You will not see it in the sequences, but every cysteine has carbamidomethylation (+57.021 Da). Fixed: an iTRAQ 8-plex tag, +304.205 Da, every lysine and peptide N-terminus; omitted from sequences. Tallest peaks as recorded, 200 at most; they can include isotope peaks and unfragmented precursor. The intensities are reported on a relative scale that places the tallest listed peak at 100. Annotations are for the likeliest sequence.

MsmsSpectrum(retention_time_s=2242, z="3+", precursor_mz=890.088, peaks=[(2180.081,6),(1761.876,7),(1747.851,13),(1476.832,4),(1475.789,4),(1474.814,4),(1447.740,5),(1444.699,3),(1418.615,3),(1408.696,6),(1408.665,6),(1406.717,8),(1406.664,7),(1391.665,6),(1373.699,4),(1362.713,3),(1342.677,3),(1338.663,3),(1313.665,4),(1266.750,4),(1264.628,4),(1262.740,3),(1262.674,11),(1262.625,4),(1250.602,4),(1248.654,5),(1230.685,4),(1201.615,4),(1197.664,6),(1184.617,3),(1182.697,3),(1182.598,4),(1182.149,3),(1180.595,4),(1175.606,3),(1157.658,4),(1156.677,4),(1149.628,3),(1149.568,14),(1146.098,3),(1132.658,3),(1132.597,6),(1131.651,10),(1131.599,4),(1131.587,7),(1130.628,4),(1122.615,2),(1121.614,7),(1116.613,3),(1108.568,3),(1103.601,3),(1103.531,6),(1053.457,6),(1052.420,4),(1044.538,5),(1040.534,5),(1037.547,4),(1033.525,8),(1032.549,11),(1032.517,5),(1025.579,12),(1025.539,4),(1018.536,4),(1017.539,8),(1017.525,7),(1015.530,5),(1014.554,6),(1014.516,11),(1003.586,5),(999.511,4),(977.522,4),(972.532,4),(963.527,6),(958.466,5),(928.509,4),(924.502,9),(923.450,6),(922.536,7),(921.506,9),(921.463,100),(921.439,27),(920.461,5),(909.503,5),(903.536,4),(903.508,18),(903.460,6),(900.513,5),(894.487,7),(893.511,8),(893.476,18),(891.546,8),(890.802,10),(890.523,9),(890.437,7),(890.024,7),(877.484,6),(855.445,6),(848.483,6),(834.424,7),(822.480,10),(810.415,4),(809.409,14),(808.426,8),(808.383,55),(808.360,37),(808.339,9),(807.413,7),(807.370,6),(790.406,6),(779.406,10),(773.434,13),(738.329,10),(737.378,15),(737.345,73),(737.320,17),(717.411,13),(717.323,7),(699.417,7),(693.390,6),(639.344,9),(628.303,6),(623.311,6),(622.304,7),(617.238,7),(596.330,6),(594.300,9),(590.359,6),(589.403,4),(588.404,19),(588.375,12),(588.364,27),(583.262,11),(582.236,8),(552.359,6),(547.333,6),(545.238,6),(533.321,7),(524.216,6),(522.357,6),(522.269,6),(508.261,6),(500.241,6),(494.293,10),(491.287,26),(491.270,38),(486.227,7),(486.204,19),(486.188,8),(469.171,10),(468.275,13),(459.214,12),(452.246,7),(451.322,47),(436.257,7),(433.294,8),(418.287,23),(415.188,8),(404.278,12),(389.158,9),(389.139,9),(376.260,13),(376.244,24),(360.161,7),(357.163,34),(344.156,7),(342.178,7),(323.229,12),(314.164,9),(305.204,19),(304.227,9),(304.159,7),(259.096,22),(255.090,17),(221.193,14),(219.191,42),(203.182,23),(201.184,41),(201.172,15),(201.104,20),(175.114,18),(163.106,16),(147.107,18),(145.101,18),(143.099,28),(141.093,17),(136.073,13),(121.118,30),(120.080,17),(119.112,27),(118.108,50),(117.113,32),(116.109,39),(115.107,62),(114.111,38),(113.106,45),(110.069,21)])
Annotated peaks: 451.32 [y1 +K]; 588.38 [y2 +H]; 717.41 [y3 +E]; 903.51 [y4 +W]; 452.25 [y4 2+]; 1032.55 [y5 +E]; 1131.60 [y6 +V]; 1262.67 [y7 +M]; 1747.85 [y11]; 376.24 [b1 +A]; 491.27 [b2 +D]; 737.35 [b4 +MD]; 808.38 [b5 +A]; 921.46 [b6 +L]; 1149.57 [b8 +PM]; 1406.66 [b10 +QE]; 699.42 [y3-H2O]; 1014.52 [y5-H2O]; 508.26 [y5-NH3 2+]; 1373.70 [y8-H2O]; 903.46 [b6-H2O]; 893.48 [a6]; 357.16 [internal PMQ]; 360.16 [internal EMV]; 486.20 [internal PMQE]; 582.24 [internal EWEH]; 110.07 [Imm-H]; 113.11 [tag reporter]; 114.11 [tag reporter]; 115.11 [tag reporter]; 116.11 [tag reporter]; 117.11 [tag reporter]; 118.11 [tag reporter]; 119.11 [tag reporter]; 121.12 [tag reporter]
Peptide: ADMDALPMQEMVEWEHK - confident
Molecular formula: C102[13C]14H182N28[15N]2O35S3
Calculated mass: 2667.2956 Da
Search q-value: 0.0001
Measured neutral mass: 2667.242 Da

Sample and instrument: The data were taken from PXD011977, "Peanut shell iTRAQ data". Origin (species): Arachis hypogaea. Sample conditions: run type: fraction series; material: shell; extract: high-pH reversed-phase peptide fraction; itraq channels: mixed treatment conditions. The protease here was trypsin. Instrument of acquisition: TripleTOF 5600.